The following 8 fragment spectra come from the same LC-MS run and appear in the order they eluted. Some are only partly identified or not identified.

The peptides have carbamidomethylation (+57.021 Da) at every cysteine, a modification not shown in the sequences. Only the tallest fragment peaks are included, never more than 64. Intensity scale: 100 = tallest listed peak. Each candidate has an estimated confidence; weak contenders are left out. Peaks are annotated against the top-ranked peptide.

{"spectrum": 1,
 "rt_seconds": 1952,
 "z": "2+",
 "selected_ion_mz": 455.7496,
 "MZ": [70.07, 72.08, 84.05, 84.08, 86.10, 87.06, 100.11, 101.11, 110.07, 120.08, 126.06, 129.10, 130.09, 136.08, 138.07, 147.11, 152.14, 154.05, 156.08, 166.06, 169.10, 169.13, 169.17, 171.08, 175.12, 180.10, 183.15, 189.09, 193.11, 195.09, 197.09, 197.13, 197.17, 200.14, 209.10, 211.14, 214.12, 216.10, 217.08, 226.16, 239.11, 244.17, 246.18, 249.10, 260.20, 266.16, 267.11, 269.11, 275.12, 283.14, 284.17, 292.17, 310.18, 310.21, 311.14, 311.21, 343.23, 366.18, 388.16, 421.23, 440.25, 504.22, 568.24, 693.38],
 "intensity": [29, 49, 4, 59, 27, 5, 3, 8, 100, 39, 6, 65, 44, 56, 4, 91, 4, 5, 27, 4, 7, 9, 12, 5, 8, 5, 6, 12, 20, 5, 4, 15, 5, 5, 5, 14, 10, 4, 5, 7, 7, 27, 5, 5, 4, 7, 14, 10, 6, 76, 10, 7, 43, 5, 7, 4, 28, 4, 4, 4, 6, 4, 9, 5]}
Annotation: immonium H at 110.07; y1 at 147.11; y1-18 at 129.10; immonium K-17 at 84.08; immonium Y at 136.08; immonium V at 72.08; y1-17 at 130.09; b3-17 at 310.18; immonium L/I at 86.10; y2 at 284.17; b2 at 214.12; immonium K at 101.11; y2-18 at 266.16; HH internal at 275.12; immonium N at 87.06; y3 at 421.23; b2-17 at 197.09
Top candidate: VNLYHHK [25%]; or something unlisted [75%]

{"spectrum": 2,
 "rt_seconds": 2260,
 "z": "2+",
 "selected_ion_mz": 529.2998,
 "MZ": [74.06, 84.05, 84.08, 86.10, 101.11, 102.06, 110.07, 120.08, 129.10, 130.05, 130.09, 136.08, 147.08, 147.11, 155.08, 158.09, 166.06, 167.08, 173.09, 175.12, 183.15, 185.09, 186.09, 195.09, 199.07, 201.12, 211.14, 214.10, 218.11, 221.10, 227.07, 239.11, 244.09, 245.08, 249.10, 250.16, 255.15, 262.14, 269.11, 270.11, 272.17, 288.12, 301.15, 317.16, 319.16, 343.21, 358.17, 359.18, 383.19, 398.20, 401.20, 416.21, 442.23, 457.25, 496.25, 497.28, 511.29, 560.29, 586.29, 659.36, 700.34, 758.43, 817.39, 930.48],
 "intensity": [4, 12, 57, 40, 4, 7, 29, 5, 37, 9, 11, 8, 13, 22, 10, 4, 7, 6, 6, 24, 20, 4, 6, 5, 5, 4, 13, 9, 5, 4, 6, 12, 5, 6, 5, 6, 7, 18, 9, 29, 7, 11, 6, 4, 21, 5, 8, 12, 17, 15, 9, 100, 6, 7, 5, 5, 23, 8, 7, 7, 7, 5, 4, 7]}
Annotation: none
Top candidate: unknown

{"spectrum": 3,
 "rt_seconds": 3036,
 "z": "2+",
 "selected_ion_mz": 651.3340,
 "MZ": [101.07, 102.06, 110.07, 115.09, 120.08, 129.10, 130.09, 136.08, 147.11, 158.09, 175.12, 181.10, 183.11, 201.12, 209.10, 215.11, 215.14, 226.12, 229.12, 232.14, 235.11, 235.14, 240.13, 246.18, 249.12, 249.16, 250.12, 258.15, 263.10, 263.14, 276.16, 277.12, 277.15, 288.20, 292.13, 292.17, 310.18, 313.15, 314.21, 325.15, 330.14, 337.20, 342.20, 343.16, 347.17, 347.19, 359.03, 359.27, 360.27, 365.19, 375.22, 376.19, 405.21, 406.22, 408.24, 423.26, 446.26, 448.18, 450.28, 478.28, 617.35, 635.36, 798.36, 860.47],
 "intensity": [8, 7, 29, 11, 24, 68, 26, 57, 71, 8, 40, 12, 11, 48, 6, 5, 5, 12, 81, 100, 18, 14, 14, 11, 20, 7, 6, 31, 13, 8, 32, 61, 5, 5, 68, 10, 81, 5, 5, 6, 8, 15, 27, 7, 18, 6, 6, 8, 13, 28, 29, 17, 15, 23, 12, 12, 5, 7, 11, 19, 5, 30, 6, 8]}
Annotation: y1 at 147.11; y1-18 at 129.10; y2 at 276.16; y2-18 at 258.15; y1-17 at 130.09; y8 at 860.47; immonium Q at 101.07; a1 at 102.06; y3 at 347.19; y4 at 446.26
Top candidate: ESPQSVEVVAEK [80%]; or something unlisted [20%]

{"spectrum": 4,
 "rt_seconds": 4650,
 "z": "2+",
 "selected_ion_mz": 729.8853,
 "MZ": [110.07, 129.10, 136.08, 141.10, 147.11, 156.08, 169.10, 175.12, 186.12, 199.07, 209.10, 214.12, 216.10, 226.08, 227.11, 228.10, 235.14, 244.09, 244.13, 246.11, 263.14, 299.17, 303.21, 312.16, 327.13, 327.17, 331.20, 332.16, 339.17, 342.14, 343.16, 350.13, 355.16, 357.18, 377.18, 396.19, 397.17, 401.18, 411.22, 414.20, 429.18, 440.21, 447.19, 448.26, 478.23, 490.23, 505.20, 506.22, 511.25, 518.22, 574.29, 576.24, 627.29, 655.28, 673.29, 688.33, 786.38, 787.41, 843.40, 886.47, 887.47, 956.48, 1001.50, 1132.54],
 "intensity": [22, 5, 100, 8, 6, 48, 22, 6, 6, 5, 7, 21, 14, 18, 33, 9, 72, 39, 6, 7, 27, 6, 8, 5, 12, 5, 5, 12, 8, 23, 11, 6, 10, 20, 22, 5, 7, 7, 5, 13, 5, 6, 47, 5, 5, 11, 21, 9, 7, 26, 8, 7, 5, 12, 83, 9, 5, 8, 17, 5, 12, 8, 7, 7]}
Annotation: y8 at 887.47; b3-18 at 228.10; b3 at 246.11; y1 at 147.11; y1-18 at 129.10; y4 at 448.26; b4-18 at 327.17
Top candidate: SGTVNLPNDIAMVK [60%]; or something unlisted [40%]
Apparently also in the isolation window: GGVIMDVVNAEQAR (2+), giving y1 at 175.12; b3 at 214.12; y6 at 688.33; y7 at 787.41; y8 at 886.47; b10 at 956.48; y9 at 1001.50; y10 at 1132.54

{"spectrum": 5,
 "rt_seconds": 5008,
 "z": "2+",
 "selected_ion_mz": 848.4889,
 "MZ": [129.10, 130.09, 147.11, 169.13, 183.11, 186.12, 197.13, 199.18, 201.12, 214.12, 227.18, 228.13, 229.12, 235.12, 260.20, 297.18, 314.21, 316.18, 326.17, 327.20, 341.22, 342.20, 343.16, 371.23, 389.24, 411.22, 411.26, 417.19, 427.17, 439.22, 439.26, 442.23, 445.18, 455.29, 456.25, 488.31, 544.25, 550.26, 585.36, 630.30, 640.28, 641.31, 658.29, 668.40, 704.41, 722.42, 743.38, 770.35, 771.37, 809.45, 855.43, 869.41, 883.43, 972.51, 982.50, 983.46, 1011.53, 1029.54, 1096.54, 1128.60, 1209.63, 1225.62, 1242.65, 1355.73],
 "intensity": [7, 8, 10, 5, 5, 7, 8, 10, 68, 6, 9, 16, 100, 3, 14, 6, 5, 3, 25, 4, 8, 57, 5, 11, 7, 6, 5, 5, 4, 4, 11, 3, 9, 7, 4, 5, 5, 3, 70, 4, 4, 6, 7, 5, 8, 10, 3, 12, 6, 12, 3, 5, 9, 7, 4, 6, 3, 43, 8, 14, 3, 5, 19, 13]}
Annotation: none
Top candidate: unknown
Some peaks fit a peptide that may have been co-isolated: DLILNVGYSHPVEIK (2+), giving y1 at 147.11; b2 at 229.12; y2 at 260.20; b3 at 342.20; y3 at 389.24; b4 at 455.29; y4 at 488.31; y5 at 585.36; b6 at 668.40; y6 at 722.42; y7 at 809.45; y8 at 972.51; y9 at 1029.54; y10 at 1128.60; b11 at 1209.63; y11 at 1242.65; y12 at 1355.73

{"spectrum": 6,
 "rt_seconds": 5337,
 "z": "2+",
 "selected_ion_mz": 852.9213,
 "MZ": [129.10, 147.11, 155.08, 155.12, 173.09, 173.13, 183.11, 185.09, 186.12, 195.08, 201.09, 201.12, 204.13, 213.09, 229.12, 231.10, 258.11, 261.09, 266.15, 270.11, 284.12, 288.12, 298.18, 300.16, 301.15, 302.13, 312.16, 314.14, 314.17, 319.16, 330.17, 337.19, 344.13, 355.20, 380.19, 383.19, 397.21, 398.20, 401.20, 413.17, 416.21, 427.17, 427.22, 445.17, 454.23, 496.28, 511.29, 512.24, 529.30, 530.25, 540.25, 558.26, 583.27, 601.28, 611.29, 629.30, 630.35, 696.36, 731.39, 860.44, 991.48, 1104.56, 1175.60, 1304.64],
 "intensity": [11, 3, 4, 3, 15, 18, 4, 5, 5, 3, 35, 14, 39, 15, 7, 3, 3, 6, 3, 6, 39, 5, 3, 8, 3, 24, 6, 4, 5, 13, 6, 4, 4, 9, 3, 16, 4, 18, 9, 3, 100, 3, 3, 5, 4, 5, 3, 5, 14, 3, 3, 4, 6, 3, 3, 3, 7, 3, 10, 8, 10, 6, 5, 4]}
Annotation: none
Top candidate: unassigned

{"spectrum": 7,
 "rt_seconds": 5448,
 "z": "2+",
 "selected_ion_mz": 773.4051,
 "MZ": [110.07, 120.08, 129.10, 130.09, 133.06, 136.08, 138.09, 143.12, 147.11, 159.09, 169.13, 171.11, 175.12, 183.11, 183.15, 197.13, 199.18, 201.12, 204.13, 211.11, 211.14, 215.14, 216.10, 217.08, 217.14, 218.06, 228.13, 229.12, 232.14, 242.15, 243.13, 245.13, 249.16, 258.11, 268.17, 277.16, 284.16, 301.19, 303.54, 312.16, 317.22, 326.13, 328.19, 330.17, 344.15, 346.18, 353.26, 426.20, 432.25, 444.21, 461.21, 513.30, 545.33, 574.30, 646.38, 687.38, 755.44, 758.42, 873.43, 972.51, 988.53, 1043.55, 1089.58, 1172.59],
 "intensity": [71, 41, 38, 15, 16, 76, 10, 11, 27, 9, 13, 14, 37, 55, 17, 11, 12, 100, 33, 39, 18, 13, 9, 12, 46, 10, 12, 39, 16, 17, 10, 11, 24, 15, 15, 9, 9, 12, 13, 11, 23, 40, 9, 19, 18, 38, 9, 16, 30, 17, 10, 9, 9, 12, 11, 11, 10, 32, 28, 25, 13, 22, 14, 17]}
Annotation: none
Top candidate: none found
Some peaks fit a peptide that may have been co-isolated: MLQEAVDALIDNGR (2+), giving y1 at 175.12; y2 at 232.14; b2 at 245.13; y3 at 346.18; y4 at 461.21; y5 at 574.30; y6 at 687.38; y7 at 758.42; y9 at 972.51; y10 at 1043.55; y11 at 1172.59

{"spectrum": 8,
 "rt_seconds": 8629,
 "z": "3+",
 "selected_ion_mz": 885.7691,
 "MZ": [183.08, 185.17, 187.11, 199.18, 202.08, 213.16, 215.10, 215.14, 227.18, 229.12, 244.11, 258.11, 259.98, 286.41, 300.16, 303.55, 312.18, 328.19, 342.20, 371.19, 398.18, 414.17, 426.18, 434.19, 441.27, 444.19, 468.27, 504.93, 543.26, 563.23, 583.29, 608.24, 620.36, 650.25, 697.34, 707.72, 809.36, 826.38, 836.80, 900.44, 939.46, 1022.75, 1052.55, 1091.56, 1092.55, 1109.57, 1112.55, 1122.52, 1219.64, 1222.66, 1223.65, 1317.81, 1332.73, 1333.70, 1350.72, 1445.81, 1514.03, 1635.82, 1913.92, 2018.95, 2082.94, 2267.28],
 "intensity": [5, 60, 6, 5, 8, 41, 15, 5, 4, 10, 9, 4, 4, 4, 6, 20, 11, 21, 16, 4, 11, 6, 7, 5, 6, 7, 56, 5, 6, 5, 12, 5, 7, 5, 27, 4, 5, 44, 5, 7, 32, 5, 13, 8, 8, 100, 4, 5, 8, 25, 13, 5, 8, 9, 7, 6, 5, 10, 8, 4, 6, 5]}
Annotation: none
Top candidate: no confident match

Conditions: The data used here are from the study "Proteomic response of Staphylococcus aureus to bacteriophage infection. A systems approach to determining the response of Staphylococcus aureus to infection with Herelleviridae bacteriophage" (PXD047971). The sample under study is from Staphylococcus aureus. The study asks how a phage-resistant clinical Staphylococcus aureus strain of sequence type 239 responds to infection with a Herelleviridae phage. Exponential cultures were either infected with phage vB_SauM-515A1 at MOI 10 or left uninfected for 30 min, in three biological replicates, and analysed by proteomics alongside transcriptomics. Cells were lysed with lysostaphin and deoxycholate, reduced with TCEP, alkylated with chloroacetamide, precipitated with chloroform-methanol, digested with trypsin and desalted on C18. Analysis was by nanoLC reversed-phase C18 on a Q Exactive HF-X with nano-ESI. Experimental condition: strain: SA191REV (sequence type 239); material: cells; medium: LB. Digestion enzyme: trypsin.